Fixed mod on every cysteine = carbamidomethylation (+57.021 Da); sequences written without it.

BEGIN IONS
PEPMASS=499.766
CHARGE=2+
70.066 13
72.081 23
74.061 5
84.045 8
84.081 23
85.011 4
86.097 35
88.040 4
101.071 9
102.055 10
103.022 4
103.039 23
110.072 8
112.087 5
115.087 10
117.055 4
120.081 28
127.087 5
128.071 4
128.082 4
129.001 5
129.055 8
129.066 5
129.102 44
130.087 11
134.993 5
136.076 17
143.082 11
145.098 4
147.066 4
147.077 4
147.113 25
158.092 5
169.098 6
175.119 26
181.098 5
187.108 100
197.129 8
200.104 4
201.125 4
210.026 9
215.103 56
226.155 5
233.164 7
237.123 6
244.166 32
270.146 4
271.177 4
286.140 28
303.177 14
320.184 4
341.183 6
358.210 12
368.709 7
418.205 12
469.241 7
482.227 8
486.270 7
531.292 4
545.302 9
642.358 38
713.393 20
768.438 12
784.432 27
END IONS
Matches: {"DVAAGVQNPK": "99%"}
Modified residues: none | Chemical formula: C42H71N13O15 | Intensity explained: 61% | Bonds covered: 7 of 9 | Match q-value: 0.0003 | From protein: THO complex subunit THP2 (THP2, O13539) | Position in protein: 89-98 | Taxon: Saccharomyces cerevisiae
Marked peaks: 70.066 Imm-P, 72.081 Imm-V, 84.045 Imm-Q-NH3, 84.081 Imm-K-NH3, 88.040 a1, 101.071 Imm-Q, 115.087 int. AA-CO, 129.066 int. AG, 129.102 y1-H2O, 130.087 y1-NH3, 143.082 int. AA, 147.113 y1, 187.108 a2, 200.104 int. AAG, 215.103 b2, 226.155 y2-H2O, 244.166 y2, 286.140 b3, 341.183 y3-NH3, 358.210 y3, 469.241 y4-NH3, 486.270 y4, 642.358 y6, 713.393 y7, 784.432 y8

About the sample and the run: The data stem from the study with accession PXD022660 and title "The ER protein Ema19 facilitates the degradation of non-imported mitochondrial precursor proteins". The study's record names Chlamydomonas reinhardtii and Saccharomyces cerevisiae. Yeast grown in full glucose medium, glass-bead lysis, GFP-Trap pull-down, on-bead trypsin digest, C18 stage tips; 30 cm C18 column, 90 min gradient, Q Exactive HF, data-dependent top15 HCD. Experimental condition: material: cell lysate; medium: full medium with 2% glucose; extract: GFP-Trap co-immunoprecipitation, on-bead tryptic digest. Digest: trypsin. The instrument was Q Exactive HF. The software merged each recognised isotope cluster into one peak at charge 1.